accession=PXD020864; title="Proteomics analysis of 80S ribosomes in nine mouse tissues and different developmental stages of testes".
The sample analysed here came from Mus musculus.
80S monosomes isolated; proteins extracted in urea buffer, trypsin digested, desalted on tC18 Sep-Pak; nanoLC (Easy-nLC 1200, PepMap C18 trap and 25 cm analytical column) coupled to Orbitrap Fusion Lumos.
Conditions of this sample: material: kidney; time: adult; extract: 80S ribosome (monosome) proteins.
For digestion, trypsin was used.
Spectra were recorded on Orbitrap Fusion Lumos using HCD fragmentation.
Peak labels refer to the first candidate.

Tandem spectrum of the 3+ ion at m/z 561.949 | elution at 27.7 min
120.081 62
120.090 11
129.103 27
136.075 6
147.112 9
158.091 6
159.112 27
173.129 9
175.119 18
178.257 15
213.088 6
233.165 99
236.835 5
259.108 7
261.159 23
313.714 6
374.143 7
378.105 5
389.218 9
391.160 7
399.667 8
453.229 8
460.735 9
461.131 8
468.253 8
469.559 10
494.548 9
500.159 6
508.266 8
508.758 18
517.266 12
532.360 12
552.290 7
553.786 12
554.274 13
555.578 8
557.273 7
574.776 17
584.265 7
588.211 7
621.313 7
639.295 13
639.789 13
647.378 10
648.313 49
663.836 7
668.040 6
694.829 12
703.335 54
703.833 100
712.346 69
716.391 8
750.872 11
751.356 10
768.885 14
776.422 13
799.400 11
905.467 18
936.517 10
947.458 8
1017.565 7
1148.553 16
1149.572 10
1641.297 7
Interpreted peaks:
147.112 y1
532.360 y4
647.378 y5
776.422 y6
905.467 y7
517.266 y8²⁺
1148.553 y9
574.776 y9²⁺
648.313 y10²⁺
712.346 y11²⁺
768.885 y12²⁺
261.159 b2
389.218 b3
129.103 y1-H2O
508.266 y8-H2O²⁺
508.758 y8-NH3²⁺
703.335 y11-H2O²⁺
703.833 y11-NH3²⁺
233.165 a2
391.160 QFD internal
120.081 imm F
Candidates:
1. FIQFDQEEDTKRK	99%
PTMs: none; Formula: C74H114N20O25; Theoretical neutral mass: 1682.8264 Da; Intensity explained: 62%; Bond coverage: 10 of 12; From protein: Ufm1-specific protease 2 (Ufsp2, Q99K23); Residues: 79-91; Species: Mus musculus